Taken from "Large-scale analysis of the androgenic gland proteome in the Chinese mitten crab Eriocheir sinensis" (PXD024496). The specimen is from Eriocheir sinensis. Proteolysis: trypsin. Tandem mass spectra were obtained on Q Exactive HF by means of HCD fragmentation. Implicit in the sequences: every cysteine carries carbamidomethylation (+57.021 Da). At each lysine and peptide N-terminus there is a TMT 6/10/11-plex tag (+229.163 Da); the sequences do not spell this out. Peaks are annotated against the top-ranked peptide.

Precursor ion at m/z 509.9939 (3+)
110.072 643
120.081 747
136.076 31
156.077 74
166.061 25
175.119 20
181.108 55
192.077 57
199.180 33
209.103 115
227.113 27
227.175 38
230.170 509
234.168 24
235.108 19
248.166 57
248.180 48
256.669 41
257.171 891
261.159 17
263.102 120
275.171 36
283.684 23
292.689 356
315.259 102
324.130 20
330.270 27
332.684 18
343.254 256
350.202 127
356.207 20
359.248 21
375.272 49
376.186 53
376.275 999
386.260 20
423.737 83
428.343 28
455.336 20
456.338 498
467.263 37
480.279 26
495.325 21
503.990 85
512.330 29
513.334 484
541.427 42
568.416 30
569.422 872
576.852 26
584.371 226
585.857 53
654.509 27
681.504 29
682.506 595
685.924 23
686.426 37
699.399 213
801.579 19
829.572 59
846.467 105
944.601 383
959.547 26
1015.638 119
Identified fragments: 569.422 b3 | 682.506 b4 | 230.170 intact tag | 456.338 b2 | 343.254 b1 | 846.467 y8 | 315.259 a1 | 503.990 parent-H2O 3+ | 541.427 a3 | 428.343 a2 | 654.509 a4
Candidate sequences: {"LLILTCLVAVAL": "very low"}
Precursor neutral mass: 1526.960 Da